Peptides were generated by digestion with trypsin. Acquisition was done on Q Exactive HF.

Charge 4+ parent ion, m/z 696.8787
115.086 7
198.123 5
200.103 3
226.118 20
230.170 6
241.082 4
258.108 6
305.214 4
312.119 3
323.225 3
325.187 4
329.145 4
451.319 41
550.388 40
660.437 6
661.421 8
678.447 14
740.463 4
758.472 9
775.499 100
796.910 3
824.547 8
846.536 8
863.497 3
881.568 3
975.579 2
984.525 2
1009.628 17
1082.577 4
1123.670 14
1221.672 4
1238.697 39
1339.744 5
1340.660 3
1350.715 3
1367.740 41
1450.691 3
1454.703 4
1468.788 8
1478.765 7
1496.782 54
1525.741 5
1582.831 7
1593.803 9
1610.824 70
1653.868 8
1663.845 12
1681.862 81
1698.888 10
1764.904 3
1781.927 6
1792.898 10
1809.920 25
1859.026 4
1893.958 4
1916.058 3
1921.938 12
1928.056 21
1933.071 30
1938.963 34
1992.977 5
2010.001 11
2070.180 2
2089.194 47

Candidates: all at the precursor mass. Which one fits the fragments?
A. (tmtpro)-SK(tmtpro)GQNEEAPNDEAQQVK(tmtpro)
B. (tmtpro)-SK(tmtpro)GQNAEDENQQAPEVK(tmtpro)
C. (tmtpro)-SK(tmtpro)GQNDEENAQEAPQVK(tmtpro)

(tmtpro)-SK(tmtpro)GQNDEENAQEAPQVK(tmtpro), labeled C.

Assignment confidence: secure
Peaks accounted for: internal PQ-28 (198.123); internal AQ (200.103); internal PQ (226.118); internal QE (258.108); cleaved tag (305.214); internal PQV (325.187); internal AQE (329.145); y1 (451.319); y2 (550.388); y3-18 (660.437); y3-17 (661.421); y3 (678.447); y4-17 (758.472); y4 (775.499); b9-18^2+ (796.910); b2 (824.547); y5 (846.536); b3 (881.568); y6 (975.579); b4 (1009.628); b5 (1123.670); b6-17 (1221.672); b6 (1238.697); a7 (1339.744); b7-17 (1350.715); b7 (1367.740); a8 (1468.788); b8-18 (1478.765); b8 (1496.782); a9 (1582.831); b9-17 (1593.803); b9 (1610.824); a10 (1653.868); b10-18 (1663.845); b10 (1681.862); a11 (1781.927); b11-17 (1792.898); b11 (1809.920); b12-17 (1921.938); b12 (1938.963); b13-17 (1992.977); b13 (2010.001)